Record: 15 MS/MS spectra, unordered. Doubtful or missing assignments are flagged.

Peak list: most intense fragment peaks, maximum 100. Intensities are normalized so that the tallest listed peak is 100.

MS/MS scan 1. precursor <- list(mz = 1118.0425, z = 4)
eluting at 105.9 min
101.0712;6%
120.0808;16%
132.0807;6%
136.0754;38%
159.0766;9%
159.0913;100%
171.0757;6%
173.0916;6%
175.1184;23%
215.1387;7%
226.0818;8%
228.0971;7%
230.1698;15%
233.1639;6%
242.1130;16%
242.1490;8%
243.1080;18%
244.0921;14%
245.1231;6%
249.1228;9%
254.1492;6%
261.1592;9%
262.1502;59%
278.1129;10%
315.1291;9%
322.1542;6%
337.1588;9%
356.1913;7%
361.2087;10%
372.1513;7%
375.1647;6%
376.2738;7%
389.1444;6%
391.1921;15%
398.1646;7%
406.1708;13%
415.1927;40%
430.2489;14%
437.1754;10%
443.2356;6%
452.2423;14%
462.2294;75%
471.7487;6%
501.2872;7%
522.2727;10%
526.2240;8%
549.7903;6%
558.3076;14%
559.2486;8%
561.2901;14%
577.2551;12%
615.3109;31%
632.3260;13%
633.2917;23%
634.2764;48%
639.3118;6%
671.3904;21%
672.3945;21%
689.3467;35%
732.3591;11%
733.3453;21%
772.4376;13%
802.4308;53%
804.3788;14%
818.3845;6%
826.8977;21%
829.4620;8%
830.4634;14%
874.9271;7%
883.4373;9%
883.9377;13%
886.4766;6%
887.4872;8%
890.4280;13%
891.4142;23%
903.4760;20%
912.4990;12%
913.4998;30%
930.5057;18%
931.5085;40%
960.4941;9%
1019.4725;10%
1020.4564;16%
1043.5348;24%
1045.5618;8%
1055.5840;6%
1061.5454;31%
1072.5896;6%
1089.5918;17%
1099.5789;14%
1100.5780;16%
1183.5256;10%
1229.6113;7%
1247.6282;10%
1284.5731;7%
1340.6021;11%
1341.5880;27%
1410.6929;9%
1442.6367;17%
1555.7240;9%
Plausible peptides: not identified

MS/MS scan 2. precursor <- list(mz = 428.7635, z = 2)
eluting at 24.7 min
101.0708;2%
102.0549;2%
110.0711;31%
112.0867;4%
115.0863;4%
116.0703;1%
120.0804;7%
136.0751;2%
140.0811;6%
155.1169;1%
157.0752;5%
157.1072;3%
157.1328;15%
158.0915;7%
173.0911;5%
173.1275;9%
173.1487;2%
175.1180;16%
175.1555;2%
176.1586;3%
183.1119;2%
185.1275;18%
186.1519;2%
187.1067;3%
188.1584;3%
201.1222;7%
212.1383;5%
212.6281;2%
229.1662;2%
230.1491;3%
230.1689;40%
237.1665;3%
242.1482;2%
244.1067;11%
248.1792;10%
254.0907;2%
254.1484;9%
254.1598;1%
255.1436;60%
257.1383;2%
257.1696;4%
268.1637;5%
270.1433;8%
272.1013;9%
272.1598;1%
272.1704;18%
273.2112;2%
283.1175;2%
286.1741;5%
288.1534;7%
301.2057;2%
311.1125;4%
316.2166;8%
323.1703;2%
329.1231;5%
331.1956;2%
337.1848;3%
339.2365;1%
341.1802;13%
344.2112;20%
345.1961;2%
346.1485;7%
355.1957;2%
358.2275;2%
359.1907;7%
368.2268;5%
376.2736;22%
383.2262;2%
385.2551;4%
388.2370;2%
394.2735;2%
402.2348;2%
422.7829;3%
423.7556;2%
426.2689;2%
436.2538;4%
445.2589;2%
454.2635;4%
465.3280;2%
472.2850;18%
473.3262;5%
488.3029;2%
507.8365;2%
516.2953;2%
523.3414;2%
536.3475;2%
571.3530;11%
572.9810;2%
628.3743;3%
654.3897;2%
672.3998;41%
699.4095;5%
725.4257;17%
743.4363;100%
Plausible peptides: unknown

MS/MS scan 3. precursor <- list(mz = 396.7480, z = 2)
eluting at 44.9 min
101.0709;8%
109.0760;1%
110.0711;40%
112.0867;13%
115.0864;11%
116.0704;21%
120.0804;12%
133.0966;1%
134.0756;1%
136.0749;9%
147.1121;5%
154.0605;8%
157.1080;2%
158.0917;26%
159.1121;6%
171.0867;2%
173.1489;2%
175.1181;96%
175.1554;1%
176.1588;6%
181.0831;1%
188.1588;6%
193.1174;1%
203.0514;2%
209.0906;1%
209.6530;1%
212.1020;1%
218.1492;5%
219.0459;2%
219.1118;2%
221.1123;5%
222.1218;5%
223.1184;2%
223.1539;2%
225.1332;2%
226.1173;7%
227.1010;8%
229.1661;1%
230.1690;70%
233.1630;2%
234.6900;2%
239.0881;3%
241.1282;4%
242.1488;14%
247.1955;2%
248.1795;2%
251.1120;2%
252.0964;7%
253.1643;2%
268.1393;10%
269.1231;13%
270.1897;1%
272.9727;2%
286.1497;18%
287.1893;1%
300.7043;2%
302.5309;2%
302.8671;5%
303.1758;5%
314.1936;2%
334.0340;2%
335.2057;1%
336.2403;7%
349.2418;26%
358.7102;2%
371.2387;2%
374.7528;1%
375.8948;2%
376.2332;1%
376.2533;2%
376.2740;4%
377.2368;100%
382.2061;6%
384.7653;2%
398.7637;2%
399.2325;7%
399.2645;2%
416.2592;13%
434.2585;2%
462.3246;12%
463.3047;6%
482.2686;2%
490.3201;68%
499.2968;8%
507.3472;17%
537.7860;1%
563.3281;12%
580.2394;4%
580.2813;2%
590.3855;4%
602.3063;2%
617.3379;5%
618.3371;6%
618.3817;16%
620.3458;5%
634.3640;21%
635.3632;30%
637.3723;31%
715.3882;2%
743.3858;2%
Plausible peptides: unknown

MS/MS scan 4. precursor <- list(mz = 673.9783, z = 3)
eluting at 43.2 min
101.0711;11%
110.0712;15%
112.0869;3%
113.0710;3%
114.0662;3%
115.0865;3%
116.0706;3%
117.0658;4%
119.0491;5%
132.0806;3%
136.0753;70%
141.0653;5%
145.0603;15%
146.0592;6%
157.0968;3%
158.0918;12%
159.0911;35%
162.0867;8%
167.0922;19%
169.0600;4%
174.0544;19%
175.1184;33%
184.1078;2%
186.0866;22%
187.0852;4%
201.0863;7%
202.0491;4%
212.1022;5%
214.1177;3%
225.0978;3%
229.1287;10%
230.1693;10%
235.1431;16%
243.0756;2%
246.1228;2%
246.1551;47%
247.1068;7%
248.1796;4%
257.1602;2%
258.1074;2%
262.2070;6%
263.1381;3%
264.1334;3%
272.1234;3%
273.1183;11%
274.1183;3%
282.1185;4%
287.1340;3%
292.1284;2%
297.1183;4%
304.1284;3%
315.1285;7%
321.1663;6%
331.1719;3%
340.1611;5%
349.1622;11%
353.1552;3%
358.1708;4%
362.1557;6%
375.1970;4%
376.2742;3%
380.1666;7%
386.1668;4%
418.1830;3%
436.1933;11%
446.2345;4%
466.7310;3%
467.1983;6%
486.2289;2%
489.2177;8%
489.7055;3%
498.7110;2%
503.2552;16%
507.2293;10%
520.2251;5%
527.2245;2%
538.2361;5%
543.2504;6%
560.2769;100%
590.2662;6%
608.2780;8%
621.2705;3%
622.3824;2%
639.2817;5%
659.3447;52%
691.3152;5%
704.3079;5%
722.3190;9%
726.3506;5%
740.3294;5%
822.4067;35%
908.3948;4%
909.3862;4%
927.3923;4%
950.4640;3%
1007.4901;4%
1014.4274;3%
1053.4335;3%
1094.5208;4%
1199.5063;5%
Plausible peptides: no reliable match

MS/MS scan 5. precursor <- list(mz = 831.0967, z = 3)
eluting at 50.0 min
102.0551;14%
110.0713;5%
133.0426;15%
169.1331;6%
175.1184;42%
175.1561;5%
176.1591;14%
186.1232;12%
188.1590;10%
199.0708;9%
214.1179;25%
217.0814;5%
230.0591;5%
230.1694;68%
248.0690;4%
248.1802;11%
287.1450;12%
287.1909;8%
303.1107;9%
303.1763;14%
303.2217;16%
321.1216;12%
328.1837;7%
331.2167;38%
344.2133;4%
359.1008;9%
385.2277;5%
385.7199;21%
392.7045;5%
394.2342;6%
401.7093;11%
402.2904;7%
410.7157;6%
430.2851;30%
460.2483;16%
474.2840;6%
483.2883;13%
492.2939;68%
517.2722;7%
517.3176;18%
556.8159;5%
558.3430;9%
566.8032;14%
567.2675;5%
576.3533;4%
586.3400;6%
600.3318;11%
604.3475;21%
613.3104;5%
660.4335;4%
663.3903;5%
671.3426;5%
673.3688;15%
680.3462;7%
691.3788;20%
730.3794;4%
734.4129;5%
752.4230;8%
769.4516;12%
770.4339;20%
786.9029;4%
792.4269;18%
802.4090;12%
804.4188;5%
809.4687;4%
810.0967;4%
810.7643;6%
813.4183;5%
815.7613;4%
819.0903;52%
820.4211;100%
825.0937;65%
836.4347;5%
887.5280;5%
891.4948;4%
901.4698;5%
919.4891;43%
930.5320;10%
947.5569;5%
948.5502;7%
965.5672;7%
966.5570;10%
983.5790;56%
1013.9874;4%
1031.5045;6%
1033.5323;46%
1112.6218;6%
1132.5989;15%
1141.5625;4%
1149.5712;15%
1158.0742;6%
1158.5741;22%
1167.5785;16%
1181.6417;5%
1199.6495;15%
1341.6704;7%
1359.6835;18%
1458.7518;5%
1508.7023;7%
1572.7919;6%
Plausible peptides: no reliable match

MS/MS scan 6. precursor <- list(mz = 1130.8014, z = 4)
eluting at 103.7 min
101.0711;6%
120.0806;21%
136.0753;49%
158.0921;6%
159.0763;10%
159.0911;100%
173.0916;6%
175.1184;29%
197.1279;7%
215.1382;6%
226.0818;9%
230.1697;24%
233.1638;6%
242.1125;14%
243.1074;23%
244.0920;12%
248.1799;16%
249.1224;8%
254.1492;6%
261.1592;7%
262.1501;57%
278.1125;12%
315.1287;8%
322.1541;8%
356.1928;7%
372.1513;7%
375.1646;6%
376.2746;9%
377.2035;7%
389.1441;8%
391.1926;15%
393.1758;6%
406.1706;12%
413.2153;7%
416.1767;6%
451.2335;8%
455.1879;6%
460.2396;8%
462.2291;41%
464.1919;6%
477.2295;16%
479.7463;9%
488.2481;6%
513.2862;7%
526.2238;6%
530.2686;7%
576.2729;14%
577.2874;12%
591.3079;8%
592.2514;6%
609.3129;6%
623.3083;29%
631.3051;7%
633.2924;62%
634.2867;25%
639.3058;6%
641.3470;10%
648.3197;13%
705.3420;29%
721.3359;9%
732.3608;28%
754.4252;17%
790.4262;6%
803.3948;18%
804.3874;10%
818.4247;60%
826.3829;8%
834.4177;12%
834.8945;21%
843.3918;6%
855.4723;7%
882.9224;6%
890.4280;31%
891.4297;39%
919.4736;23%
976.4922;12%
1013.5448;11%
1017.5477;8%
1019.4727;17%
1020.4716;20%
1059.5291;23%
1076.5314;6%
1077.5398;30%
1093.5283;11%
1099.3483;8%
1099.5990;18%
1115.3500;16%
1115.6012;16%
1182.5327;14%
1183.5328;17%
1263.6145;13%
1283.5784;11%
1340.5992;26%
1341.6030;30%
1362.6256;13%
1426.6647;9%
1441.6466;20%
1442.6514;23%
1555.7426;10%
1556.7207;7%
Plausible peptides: not identified

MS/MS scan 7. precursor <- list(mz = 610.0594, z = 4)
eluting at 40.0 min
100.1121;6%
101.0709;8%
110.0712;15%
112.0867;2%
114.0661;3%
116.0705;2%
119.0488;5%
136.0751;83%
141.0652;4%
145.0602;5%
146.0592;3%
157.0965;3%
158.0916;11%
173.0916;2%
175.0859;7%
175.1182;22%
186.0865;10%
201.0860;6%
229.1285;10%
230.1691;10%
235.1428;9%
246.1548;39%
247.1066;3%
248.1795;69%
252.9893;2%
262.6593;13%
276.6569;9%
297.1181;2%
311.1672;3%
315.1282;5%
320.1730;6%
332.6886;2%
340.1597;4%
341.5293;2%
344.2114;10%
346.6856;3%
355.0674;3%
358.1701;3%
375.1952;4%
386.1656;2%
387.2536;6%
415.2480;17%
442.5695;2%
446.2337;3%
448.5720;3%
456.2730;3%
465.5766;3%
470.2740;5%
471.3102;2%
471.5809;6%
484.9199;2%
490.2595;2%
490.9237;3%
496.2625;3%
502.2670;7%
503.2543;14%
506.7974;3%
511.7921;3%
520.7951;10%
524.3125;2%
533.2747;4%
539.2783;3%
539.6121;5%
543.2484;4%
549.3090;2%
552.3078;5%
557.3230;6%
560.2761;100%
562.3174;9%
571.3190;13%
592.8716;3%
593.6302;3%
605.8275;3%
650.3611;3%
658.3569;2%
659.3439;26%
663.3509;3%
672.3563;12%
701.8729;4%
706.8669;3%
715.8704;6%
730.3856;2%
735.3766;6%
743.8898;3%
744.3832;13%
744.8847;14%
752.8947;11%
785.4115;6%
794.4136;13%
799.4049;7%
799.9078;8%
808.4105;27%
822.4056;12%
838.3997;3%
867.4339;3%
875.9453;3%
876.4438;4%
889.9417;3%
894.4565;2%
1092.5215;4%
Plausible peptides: not identified

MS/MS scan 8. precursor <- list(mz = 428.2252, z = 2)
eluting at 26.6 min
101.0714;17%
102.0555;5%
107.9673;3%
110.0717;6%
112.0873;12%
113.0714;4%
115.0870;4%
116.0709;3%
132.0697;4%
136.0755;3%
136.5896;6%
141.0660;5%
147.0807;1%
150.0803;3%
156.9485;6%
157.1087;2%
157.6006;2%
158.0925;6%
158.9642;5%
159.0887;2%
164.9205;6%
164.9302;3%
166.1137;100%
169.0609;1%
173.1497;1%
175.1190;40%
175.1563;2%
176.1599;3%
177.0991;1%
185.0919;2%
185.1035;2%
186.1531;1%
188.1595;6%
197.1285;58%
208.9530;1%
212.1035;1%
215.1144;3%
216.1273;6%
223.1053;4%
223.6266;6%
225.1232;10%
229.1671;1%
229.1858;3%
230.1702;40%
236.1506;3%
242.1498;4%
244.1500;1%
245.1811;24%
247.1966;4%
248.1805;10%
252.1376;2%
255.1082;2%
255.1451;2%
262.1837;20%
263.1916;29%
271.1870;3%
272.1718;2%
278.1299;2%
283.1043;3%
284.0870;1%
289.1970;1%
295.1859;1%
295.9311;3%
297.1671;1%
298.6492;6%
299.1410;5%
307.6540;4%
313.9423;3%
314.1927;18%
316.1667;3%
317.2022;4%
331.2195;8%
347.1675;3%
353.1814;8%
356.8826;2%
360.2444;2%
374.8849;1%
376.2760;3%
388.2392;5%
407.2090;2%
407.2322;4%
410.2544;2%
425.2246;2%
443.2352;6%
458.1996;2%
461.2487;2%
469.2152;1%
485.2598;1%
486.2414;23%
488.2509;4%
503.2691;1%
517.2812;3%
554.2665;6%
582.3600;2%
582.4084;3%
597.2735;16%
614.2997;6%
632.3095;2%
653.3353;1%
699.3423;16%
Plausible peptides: unassigned

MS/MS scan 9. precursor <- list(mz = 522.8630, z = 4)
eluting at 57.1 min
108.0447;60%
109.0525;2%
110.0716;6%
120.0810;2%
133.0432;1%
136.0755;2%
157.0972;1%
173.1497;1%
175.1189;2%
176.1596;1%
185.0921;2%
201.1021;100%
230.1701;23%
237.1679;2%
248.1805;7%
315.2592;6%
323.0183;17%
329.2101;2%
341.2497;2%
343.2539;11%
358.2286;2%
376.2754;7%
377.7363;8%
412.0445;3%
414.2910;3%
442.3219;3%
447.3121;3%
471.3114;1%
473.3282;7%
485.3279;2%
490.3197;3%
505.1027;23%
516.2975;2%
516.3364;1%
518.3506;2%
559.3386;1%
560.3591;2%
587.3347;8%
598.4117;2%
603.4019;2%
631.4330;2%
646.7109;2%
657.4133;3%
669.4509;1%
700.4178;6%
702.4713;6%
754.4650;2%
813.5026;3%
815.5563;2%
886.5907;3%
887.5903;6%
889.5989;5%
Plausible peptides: no peptide assigned

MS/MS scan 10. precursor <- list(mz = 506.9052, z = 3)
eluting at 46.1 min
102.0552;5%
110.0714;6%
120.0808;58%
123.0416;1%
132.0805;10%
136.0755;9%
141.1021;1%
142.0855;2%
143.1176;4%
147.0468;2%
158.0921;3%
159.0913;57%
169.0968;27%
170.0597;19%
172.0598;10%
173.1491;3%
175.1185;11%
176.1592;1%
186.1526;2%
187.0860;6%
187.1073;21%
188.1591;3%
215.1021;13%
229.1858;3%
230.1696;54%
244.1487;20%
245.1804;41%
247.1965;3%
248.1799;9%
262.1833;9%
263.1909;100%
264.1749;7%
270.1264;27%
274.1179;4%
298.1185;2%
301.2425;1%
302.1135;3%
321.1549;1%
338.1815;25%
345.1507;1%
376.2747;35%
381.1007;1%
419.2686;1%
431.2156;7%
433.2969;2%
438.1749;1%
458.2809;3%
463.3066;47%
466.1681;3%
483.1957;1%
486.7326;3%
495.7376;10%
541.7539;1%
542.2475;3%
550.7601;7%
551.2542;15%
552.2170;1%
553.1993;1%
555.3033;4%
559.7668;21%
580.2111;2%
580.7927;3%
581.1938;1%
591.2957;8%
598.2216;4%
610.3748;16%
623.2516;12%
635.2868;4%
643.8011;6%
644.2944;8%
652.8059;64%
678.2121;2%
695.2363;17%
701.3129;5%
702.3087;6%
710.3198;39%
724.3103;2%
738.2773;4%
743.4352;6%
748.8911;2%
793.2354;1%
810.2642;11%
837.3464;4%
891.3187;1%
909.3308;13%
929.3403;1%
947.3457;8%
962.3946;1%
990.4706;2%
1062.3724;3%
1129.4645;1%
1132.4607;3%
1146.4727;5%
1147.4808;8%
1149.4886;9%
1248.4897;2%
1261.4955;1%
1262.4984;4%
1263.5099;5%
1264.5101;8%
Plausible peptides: not identified

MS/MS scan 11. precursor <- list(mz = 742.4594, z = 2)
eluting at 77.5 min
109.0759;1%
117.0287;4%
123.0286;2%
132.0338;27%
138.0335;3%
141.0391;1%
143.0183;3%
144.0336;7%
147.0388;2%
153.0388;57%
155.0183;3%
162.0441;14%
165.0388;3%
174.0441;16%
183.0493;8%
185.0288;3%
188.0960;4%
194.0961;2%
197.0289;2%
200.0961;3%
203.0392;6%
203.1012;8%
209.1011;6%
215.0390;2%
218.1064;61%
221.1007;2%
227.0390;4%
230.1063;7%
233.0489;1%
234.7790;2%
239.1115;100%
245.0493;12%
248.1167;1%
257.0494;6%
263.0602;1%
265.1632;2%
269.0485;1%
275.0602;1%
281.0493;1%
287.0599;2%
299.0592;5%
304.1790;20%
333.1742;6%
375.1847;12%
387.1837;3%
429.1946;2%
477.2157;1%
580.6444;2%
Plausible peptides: no reliable match

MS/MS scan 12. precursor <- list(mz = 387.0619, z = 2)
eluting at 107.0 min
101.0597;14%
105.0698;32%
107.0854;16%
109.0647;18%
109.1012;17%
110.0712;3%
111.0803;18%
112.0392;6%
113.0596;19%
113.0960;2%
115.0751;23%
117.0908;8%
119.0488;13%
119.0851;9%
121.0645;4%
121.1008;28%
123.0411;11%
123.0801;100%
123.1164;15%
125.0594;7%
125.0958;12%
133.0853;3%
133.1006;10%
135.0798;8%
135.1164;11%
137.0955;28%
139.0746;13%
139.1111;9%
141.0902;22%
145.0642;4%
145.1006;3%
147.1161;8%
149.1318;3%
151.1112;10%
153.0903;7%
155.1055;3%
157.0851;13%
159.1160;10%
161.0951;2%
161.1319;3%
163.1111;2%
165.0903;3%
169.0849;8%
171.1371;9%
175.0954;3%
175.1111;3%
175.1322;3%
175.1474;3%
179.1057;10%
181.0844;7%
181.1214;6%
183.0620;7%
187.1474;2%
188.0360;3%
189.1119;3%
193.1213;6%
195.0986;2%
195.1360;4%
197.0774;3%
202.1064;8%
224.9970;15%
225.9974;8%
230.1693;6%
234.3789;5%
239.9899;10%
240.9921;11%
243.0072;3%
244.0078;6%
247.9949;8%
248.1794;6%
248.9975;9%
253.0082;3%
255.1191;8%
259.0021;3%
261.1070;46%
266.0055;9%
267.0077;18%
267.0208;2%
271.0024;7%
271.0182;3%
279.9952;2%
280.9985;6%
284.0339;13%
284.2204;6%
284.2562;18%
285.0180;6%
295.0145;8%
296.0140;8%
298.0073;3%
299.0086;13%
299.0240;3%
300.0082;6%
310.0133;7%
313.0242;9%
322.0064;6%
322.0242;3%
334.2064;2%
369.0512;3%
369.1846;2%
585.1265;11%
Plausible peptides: no peptide assigned

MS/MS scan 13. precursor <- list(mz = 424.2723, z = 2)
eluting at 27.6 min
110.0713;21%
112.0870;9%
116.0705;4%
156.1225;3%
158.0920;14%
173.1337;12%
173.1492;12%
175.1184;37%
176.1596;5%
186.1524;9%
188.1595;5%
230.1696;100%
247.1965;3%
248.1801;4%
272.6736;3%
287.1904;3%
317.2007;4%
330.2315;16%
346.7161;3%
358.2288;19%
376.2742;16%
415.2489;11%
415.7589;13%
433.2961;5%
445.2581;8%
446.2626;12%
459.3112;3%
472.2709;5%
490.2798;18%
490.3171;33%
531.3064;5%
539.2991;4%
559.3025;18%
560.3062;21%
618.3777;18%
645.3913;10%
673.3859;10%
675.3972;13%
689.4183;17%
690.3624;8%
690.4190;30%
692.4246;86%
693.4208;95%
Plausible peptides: not identified

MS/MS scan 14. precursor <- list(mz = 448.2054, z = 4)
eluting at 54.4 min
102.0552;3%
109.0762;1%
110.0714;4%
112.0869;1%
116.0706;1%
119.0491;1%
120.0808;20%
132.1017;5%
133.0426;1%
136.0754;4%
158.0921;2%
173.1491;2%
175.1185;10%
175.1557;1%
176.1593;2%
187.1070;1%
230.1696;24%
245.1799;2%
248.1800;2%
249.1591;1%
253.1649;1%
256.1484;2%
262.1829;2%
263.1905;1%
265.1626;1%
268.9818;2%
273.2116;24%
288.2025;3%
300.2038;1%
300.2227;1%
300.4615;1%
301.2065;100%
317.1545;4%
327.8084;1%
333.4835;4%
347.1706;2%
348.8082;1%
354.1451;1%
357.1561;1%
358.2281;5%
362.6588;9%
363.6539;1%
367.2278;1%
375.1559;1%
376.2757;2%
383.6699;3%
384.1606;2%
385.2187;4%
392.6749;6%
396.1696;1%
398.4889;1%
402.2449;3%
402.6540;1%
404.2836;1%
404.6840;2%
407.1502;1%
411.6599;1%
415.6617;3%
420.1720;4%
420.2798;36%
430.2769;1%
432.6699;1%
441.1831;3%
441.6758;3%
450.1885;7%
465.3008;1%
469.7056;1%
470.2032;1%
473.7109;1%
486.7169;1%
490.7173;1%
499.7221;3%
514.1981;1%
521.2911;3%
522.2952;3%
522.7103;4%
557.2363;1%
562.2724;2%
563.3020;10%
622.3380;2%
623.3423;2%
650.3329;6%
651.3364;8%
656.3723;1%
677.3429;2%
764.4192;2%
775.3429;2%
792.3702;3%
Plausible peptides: no confident match

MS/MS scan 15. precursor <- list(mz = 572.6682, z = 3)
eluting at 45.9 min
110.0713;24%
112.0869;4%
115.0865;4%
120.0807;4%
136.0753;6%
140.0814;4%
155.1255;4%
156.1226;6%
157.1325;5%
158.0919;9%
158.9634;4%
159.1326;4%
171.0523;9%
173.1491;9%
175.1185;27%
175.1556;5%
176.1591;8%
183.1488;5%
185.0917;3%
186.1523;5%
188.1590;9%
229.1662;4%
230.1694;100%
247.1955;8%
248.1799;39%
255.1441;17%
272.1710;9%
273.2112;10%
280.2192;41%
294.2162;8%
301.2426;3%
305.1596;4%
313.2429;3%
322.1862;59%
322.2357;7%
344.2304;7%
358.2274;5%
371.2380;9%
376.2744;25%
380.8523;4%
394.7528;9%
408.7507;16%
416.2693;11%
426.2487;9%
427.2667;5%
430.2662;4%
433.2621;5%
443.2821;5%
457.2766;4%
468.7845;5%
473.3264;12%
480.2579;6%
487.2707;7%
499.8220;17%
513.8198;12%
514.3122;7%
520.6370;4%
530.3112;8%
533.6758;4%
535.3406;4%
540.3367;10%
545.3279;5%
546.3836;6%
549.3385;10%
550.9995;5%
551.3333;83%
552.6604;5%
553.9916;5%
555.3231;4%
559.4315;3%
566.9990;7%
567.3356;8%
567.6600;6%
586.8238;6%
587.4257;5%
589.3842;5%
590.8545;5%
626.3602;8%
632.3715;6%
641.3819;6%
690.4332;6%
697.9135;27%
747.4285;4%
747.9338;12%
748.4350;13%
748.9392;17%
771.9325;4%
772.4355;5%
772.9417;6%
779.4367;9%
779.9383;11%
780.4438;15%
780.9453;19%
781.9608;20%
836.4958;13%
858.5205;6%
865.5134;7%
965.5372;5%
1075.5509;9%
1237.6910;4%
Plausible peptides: unknown

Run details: The biological source of the sample is Mus musculus. Affinity purification of biotin-tagged PI3K p110δ from primary mouse CD4+ T cells, compared with control purifications from BirA-only mice, identifies the p110δ interactome. Purifications from unstimulated and TCR-stimulated cells were compared, and the interactome of naïve CD4+ T cells was compared with that of IL-2-expanded T cell blasts. Three independent experiments were TMT10plex-labelled and pooled. Experimental condition: material: CD4+ T cell blasts; extract: streptavidin affinity purification; mixed: p110δ-AviTag vs control pull-down, unstimulated vs TCR-stimulated. Digestion protease: trypsin. The instrument was Q Exactive Plus, and the fragmentation method was HCD.